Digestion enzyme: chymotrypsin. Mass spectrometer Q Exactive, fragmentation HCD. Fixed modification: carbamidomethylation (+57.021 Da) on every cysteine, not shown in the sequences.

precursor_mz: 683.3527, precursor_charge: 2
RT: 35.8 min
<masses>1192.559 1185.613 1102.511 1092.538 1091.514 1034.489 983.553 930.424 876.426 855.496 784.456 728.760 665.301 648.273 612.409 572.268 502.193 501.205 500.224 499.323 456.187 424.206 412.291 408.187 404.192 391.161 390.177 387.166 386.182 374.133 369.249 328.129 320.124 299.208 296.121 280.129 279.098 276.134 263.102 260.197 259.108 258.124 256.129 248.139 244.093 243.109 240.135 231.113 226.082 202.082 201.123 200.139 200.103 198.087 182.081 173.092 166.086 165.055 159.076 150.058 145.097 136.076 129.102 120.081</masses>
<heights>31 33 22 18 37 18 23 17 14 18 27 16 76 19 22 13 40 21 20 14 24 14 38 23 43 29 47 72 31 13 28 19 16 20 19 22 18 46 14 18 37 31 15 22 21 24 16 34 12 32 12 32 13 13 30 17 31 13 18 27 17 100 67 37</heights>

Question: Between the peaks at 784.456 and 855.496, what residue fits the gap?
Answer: The observed gap, 71.040, agrees with the residue mass of alanine (A), 71.037.

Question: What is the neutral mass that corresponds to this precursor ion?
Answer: From (m/z − 1.00728) × 2 we get 1364.691 Da.

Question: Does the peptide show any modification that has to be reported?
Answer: No modifications to list.

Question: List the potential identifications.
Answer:
1. AKVISLGDAQSNY [0.99]

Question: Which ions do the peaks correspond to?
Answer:
136.076 → imm. Y
182.081 → y1
200.139 → b2
244.093 → int(GDA)
279.098 → y2-NH3
296.121 → y2
299.208 → b3
412.291 → b4
499.323 → b5
612.409 → b6
784.456 → b8
855.496 → b9
983.553 → b10

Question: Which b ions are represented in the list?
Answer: b2, b3, b4, b5, b6, b8, b9 and b10.